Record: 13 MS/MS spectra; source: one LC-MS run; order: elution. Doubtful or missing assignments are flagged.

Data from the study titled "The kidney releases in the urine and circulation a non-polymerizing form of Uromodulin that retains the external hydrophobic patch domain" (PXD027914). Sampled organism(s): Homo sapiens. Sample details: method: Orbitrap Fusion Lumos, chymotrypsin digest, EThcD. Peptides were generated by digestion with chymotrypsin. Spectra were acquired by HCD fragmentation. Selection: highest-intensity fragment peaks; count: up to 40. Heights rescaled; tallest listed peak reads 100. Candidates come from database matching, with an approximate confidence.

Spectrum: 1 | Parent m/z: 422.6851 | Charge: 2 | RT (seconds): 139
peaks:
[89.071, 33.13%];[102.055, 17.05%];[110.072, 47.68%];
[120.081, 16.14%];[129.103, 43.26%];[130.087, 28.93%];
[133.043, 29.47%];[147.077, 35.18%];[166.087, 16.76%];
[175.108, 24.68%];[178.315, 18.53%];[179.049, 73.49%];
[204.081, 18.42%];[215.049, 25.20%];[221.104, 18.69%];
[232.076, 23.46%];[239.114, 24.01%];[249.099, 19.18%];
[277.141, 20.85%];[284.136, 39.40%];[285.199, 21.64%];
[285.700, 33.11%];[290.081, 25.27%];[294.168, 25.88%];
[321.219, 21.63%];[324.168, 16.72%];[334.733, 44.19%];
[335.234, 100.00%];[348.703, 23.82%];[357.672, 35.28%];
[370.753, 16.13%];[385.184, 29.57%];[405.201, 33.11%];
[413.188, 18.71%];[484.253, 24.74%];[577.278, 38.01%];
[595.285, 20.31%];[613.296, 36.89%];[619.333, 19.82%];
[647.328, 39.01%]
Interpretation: AC[Carbamidomethyl]EVTHQ
Reliability: confident, 99%
Close rivals: n/a
PTMs: carbamidomethylation on C2
Molecular formula: C33H53N11O13S
Intensity explained: 27%
Specificity: one end was not made by the enzyme
Residues the ladder does not order: A1-C2
Annotation: 102.06 immonium E, 110.07 immonium H, 133.04 immonium C(cam), 147.08 y1, 204.08 a2, 232.08 b2, 284.14 y2, 385.18 y3, 484.25 y4, 595.29 y5-H2O, 613.30 y5

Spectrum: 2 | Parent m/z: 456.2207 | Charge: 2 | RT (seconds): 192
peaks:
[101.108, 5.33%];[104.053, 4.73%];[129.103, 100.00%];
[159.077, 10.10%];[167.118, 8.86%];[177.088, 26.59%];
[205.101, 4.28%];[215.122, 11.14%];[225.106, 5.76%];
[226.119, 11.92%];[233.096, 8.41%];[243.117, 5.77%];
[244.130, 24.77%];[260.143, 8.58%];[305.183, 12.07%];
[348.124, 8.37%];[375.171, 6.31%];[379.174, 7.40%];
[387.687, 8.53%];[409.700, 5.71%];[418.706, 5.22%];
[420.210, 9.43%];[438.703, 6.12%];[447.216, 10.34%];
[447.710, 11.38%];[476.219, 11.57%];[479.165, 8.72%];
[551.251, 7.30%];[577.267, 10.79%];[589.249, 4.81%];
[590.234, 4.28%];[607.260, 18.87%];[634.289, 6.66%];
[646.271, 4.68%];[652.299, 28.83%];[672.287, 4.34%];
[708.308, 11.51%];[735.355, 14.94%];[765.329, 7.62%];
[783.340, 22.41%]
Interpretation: KMTMDKTG
Reliability: confident, 99%
Close rivals: n/a
PTMs: none
Molecular formula: C36H66N10O13S2
Intensity explained: 61%
Taxon: Homo sapiens
Specificity: one end was not made by the enzyme
Residues the ladder does not order: none
Annotation: 101.11 a1, 104.05 immonium M, 159.08 y2-H2O, 177.09 y2, 205.10 MT-CO internal, 233.10 MT internal, 243.12 b2-NH3, 244.13 DK internal, 260.14 b2, 305.18 y3, 348.12 TMD internal, 375.17 MDK internal, 409.70 b7-H2O++, 418.71 b7++, 420.21 y4, 447.22 precursor-H2O++, 447.71 precursor-NH3++, 476.22 TMDK internal, 479.17 MTMD internal, 551.25 y5, 589.25 b5-H2O, 590.23 b5-NH3, 607.26 b5, 634.29 y6-H2O, 652.30 y6, 735.36 b6, 765.33 y7-H2O, 783.34 y7

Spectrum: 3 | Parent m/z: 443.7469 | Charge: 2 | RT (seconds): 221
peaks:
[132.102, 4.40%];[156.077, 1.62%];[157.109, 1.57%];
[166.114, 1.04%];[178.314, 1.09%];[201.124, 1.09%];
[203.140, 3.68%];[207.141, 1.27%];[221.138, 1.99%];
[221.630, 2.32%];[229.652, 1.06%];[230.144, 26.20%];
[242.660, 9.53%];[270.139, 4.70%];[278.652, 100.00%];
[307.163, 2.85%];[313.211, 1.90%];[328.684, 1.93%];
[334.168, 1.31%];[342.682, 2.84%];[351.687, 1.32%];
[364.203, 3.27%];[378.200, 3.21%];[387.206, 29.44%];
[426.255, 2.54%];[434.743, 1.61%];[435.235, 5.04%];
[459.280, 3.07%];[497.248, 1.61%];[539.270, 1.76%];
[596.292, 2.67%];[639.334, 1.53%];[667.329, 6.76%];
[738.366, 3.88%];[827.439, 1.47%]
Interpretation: RRQN[Deamidated]GAAL
Reliability: confident, 98%
Close rivals: n/a
PTMs: deamidation on N4
Molecular formula: C35H63N15O12
Intensity explained: 61%
Taxon: Homo sapiens
Residues the ladder does not order: Q3-N4
Annotation: 132.10 y1, 203.14 y2, 270.14 b4-NH3++, 278.65 b4++, 307.16 b5++, 313.21 b2, 334.17 b6-NH3++, 342.68 b6++, 378.20 b7++, 434.74 precursor-H2O++, 435.24 precursor-NH3++, 539.27 b4-NH3, 596.29 b5-NH3, 667.33 b6-NH3, 738.37 b7-NH3

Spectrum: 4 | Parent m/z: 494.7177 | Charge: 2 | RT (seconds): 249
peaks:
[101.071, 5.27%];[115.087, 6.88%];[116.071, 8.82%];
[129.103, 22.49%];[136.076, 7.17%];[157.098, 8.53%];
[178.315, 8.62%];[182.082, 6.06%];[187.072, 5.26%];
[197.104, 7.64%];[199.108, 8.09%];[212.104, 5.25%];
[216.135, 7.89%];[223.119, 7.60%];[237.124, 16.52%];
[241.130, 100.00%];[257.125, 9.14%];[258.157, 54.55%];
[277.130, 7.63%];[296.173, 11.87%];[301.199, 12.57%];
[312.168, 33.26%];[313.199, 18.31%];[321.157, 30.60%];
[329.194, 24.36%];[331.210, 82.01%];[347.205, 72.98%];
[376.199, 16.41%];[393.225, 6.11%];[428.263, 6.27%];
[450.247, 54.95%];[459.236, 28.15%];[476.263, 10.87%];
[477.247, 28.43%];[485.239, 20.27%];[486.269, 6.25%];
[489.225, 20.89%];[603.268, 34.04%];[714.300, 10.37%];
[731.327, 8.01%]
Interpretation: EGAQNGRC[Carbamidomethyl]P
Reliability: probable, 90%
Close rivals: n/a
PTMs: carbamidomethylation on C8
Molecular formula: C37H61N15O15S
Intensity explained: 11%
Taxon: Homo sapiens
Specificity: one end was not made by the enzyme
Residues the ladder does not order: E1-G2, G6-C8
Annotation: 101.07 immonium Q, 116.07 y1, 187.07 b2, 489.23 y4, 603.27 y5, 714.30 y6-NH3, 731.33 y6

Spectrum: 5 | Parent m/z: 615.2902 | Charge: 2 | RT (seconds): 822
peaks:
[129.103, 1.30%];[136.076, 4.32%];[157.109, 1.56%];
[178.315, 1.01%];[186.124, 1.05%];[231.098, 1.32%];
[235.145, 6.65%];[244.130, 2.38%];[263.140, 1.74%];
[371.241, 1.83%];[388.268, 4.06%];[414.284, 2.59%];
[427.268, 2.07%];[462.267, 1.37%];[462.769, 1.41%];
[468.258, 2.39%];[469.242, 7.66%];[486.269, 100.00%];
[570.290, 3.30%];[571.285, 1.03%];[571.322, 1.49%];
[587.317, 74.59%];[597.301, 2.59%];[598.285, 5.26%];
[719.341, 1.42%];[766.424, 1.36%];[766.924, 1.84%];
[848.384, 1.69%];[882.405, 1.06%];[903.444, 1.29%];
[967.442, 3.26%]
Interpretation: VYGGETKM[Oxidation]VET
Reliability: unlikely, 35%
Close rivals: n/a
Annotation: 136.08 immonium Y, 231.10 y2-H2O, 235.15 a2, 263.14 b2, 882.41 b8, 903.44 y9-CH4SO, 967.44 y9

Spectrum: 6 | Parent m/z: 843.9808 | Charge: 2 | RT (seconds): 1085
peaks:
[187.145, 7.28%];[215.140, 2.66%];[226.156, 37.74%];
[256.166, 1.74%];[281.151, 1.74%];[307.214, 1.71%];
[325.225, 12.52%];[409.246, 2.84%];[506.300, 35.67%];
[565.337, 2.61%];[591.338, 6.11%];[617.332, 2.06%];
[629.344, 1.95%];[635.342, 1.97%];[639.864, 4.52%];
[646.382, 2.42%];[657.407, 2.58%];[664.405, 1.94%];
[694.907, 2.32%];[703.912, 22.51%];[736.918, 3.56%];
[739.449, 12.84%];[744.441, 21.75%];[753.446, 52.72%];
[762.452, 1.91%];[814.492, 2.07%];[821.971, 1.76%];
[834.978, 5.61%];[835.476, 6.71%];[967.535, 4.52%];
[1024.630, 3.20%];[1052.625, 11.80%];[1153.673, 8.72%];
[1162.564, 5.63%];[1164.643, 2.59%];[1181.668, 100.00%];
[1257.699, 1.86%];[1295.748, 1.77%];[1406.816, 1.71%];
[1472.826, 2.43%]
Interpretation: TISKARGQPLEPKVY
Reliability: confident, 99%
Close rivals: n/a
PTMs: none
Molecular formula: C76H127N21O22
Intensity explained: 91%
Specificity: one end was not made by the enzyme
Residues the ladder does not order: T1-I2, S3-K4, A5-R6, G7-L10
Annotation: 187.15 a2, 215.14 b2, 226.16 PK internal, 281.15 y2, 325.23 PKV internal, 409.25 y3, 506.30 y4, 565.34 PLEPK internal, 591.34 b11++, 617.33 y5-H2O, 635.34 y5, 639.86 b12++, 657.41 b6, 664.41 PLEPKV internal, 694.91 b13-H2O++, 703.91 b13++, 736.92 y13++, 744.44 b14-H2O++, 753.45 b14++, 834.98 precursor-H2O++, 835.48 precursor-NH3++, 1024.63 a10, 1052.63 b10, 1153.67 a11, 1164.64 b11-NH3, 1181.67 b11, 1257.70 y11, 1406.82 b13, 1472.83 y13

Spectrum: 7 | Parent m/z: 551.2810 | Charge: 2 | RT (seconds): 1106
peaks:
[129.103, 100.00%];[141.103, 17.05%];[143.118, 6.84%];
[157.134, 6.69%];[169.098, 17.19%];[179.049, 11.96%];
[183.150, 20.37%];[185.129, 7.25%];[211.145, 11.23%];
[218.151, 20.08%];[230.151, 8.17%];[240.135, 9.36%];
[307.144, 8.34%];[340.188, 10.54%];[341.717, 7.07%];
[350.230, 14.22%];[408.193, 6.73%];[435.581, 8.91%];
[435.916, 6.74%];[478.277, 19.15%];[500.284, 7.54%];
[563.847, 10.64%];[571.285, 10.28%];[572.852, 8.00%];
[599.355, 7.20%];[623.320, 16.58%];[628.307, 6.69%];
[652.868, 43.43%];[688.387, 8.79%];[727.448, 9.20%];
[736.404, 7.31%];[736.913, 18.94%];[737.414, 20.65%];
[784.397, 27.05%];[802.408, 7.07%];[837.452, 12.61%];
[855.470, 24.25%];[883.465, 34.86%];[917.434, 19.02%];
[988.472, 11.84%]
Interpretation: IADAEQRGEL
Reliability: probable, 90%
Close rivals: n/a
PTMs: none
Molecular formula: C45H76N14O18
Intensity explained: 13%
Specificity: one end was not made by the enzyme
Residues the ladder does not order: A4-R7, G8-L10
Annotation: 157.13 a2, 185.13 b2, 784.40 b7, 802.41 y7, 917.43 y8, 988.47 y9

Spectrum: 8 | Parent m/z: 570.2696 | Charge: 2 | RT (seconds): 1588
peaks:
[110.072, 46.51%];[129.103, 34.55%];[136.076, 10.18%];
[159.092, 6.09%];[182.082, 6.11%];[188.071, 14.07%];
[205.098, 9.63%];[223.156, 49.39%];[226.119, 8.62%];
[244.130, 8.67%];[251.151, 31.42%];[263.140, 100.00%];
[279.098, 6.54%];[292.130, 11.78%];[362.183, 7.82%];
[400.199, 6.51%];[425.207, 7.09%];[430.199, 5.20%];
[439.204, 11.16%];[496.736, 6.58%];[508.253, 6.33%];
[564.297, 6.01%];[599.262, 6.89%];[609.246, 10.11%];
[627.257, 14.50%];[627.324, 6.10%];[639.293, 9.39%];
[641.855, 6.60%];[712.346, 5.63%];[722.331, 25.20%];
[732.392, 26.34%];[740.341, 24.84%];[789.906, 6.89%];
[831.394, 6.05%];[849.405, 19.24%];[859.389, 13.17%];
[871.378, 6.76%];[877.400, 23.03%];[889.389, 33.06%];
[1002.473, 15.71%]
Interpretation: HIEQMTHPF
Reliability: confident, 99%
Close rivals: n/a
PTMs: none
Molecular formula: C51H74N14O14S
Intensity explained: 67%
Taxon: Homo sapiens
Specificity: one end was not made by the enzyme
Residues the ladder does not order: E3-Q4, P8-F9
Annotation: 110.07 immonium H, 223.16 a2, 251.15 b2, 263.14 y2, 362.18 b3-H2O, 400.20 y3, 430.20 b7-H2O++, 439.20 b7++, 508.25 b4, 639.29 b5, 712.35 a6, 722.33 b6-H2O, 740.34 b6, 849.41 a7, 859.39 b7-H2O, 871.38 y7-H2O, 877.40 b7, 889.39 y7, 1002.47 y8

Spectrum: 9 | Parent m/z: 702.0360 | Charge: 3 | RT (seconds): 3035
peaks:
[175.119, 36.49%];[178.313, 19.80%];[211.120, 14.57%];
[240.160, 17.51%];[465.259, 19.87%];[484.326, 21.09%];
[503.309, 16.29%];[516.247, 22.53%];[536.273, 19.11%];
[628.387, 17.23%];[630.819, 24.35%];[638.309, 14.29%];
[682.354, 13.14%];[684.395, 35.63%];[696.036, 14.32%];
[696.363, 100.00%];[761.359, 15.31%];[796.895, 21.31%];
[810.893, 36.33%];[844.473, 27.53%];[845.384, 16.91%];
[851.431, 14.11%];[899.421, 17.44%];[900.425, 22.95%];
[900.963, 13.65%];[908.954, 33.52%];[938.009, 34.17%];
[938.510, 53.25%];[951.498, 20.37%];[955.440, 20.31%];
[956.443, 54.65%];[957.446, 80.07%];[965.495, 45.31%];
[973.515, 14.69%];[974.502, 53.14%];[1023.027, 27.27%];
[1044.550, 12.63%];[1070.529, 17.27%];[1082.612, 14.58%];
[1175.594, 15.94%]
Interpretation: RFVGQGGARMAETC[Carbamidomethyl]VPVLR
Reliability: confident, 99%
Close rivals: n/a
PTMs: carbamidomethylation on C14
Molecular formula: C89H150N30O25S2
Intensity explained: 46%
Taxon: Homo sapiens
Specificity: one end was not made by the enzyme
Residues the ladder does not order: G4-R9, T13-C14, P16-V17
Annotation: 175.12 y1, 465.26 b9++, 484.33 y4, 630.82 b12++, 696.04 precursor-H2O+++, 696.36 precursor-NH3+++, 761.36 b14++, 810.89 b15++, 844.47 y7, 851.43 y16++, 900.96 y17++, 908.95 b17++, 965.50 b18++, 973.52 y8, 974.50 y18++, 1044.55 y9, 1175.59 y10

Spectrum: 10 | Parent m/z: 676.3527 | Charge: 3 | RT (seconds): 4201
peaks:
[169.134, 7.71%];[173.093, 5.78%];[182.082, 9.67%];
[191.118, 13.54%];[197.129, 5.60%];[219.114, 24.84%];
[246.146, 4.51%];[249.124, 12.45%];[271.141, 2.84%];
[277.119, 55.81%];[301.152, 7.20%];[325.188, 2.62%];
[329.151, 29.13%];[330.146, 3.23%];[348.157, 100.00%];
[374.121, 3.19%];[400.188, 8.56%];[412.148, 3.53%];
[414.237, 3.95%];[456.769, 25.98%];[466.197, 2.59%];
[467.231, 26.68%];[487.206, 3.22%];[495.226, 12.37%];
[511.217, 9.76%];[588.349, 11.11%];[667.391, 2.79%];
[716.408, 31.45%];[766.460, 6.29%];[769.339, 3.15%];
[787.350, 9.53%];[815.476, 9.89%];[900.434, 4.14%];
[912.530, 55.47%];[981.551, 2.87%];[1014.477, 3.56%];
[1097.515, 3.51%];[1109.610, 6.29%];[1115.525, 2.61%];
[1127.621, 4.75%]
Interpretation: TAQLDEELGGTPVQSRVVQ
Reliability: confident, 99%
Close rivals: n/a
PTMs: none
Molecular formula: C85H143N25O32
Intensity explained: 38%
Taxon: Homo sapiens
Specificity: one end was not made by the enzyme
Residues the ladder does not order: T1-A2, D5-E7, S15-V17, V18-Q19
Annotation: 173.09 b2, 246.15 y2, 301.15 b3, 325.19 PVQ internal, 374.12 DEE internal, 414.24 b4, 456.77 y8++, 487.21 LDEE internal, 588.35 y5, 667.39 PVQSRV internal, 716.41 y6, 769.34 b7-H2O, 787.35 b7, 815.48 y7, 900.43 b8, 912.53 y8, 1014.48 b10, 1097.52 b11-H2O, 1109.61 y11-H2O, 1115.53 b11, 1127.62 y11

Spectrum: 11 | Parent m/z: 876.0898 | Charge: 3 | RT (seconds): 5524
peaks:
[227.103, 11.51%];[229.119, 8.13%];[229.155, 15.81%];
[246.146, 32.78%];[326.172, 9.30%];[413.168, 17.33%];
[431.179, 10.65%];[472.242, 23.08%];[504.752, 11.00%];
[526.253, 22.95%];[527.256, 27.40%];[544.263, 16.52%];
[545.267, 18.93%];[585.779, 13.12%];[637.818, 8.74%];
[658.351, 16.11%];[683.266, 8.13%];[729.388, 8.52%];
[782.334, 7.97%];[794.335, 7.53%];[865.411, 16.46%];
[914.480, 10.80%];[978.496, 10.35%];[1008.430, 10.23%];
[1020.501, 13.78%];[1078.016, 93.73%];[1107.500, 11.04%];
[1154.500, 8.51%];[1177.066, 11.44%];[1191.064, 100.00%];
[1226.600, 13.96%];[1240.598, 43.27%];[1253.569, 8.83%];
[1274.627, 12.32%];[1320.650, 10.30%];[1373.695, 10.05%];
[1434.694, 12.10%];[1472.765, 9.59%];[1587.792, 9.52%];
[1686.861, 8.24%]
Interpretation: MISRTPEVTC[Carbamidomethyl]VVVDVSHEDPEVQ
Reliability: probable, 90%
Close rivals: n/a
PTMs: carbamidomethylation on C10
Molecular formula: C110H180N30O40S2
Intensity explained: 59%
Specificity: one end was not made by the enzyme
Residues the ladder does not order: M1-V8, T9-V11, S16-E18, P20-E21
Annotation: 227.10 PE internal, 229.12 y2-NH3, 246.15 y2, 326.17 PEV internal, 472.24 y4, 637.82 b11++, 914.48 b8, 1020.50 b18++, 1078.02 b19++, 1154.50 y10, 1191.06 b21++, 1240.60 b22++, 1253.57 y11, 1274.63 b11, 1373.70 b12, 1472.77 b13, 1587.79 b14, 1686.86 b15

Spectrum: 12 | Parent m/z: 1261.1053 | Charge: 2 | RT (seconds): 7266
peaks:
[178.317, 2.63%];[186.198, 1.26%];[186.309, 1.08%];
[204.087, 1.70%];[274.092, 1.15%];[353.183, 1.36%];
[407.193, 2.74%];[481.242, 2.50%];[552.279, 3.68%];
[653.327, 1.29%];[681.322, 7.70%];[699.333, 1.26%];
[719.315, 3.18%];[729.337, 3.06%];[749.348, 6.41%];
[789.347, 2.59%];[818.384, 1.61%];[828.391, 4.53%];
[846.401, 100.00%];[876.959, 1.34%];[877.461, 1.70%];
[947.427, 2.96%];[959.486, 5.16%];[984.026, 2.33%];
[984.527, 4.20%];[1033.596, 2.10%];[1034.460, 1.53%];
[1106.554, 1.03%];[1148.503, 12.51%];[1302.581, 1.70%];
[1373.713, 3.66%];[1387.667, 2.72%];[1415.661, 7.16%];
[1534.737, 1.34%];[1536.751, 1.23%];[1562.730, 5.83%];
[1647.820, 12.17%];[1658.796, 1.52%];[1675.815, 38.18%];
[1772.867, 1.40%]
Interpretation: SLRSC[Carbamidomethyl]DVESNPGIFLPPGTQAEF
Reliability: probable, 90%
Close rivals: n/a
PTMs: carbamidomethylation on C5
Molecular formula: C110H169N29O37S
Intensity explained: 85%
Taxon: Homo sapiens
Specificity: one end was not made by the enzyme
Residues the ladder does not order: S1-D6, P11-G12, P17-F23
Annotation: 353.18 PPGT internal, 481.24 PPGTQ internal, 552.28 PPGTQA internal, 699.33 b13-H2O++, 719.32 b6, 749.35 y7, 818.38 b7, 828.39 y8-H2O, 846.40 y8, 947.43 b8, 959.49 y9, 1034.46 b9, 1106.55 y10, 1148.50 b10, 1302.58 b12, 1373.71 y13, 1387.67 a13, 1415.66 b13, 1534.74 a14, 1562.73 b14, 1647.82 a15, 1658.80 b15-NH3, 1675.82 b15, 1772.87 b16

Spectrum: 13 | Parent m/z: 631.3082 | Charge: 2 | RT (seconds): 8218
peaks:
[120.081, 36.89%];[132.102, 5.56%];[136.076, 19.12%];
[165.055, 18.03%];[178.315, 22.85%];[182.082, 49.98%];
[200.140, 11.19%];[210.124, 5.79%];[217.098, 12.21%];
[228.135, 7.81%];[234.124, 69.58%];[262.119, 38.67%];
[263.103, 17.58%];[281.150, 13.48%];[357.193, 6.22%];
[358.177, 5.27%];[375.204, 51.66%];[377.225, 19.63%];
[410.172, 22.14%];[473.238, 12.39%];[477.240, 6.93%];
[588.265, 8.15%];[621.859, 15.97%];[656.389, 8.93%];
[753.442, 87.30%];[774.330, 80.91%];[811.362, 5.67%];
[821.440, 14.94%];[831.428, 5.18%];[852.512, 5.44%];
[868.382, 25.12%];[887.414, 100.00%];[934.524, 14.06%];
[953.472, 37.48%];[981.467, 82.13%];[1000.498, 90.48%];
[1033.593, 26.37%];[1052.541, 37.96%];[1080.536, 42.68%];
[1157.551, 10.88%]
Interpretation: NFLIGEDGLVY with a sodium ion in place of a proton (+21.982 Da); the site is not settled
Reliability: probable, 90%
Close rivals: n/a
Taxon: Homo sapiens
Annotation: 120.08 immonium F, 136.08 immonium Y, 182.08 y1, 234.12 a2, 262.12 b2, 281.15 y2, 357.19 b3-H2O, 358.18 b3-NH3, 375.20 b3, 588.27 y5, 774.33 y7, 811.36 b7, 868.38 b8, 887.41 y8, 953.47 a9, 981.47 b9, 1000.50 y9, 1052.54 a10, 1080.54 b10